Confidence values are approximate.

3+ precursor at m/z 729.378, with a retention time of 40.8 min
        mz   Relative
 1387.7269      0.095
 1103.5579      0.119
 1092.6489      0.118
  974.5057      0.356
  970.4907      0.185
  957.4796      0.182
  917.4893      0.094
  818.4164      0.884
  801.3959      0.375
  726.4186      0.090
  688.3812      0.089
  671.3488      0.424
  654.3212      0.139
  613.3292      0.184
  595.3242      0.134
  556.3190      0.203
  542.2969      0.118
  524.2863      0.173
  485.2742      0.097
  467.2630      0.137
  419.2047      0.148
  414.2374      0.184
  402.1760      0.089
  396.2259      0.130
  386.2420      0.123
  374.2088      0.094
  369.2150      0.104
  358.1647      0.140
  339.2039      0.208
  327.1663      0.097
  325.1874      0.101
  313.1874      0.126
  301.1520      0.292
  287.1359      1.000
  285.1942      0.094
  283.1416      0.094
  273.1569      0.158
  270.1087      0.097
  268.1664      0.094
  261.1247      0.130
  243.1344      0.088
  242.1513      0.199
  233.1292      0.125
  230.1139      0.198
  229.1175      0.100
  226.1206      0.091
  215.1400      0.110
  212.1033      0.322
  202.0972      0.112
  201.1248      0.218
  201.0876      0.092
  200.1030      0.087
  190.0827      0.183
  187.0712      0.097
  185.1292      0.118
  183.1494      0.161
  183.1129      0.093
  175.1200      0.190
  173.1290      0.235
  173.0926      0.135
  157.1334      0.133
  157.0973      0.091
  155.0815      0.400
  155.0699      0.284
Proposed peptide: ATGALAGAIEDLEGVFDRLPGN (confidence 99%)
Backbone bonds with an ion: 17 of 21 | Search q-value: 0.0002 | Source protein: Putative membrane protein (NITMOv2_3347, A0A0K2GFV9) | Location: 635-656 | Organism: Nitrospira moscoviensis | Measured neutral mass: 2185.112 Da | Order not fixed by the main ion series: A1-T2, E10-D11, R18-L19, G21-N22
Peak identities:
287.1359: y3
818.4164: y7
671.3488: y6
155.0815: b2-H2O
801.3959: y7-NH3
974.5057: y9
212.1033: b3-H2O
301.1520: b4
201.1248: int DL-CO
556.3190: y5
242.1513: int GAL
230.1139: b3
970.4907: b11
414.2374: b5
613.3292: b8
190.0827: y2
957.4796: y9-NH3
524.2863: b7-H2O
273.1569: a4
419.2047: int FDR
358.1647: int IED
654.3212: y6-NH3
467.2630: b6-H2O
173.0926: b2
595.3242: b8-H2O
157.1334: int AL-CO
396.2259: b5-H2O
313.1874: int GALA
386.2420: a5
1103.5579: y10
185.1292: int AL
542.2969: b7
215.1400: int IE-CO
229.1175: int DL
485.2742: b6
270.1087: y3-NH3
187.0712: int EG
283.1416: b4-H2O
268.1664: int LPG
917.4893: y8
157.0973: int GV
726.4186: b9
243.1344: int IE
200.1030: int AGA

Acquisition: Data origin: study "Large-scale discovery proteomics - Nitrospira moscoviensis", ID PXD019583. Species: Nitrospira moscoviensis. The sample: strain: M-1; genome: NZ_CP011801.1; material: cells; medium: NOB mineral salts medium with nitrite; setting: membrane bioreactor, steady state; extract: membrane protein fraction (DDM solubilised). The protease here was trypsin. Acquired on Q Exactive.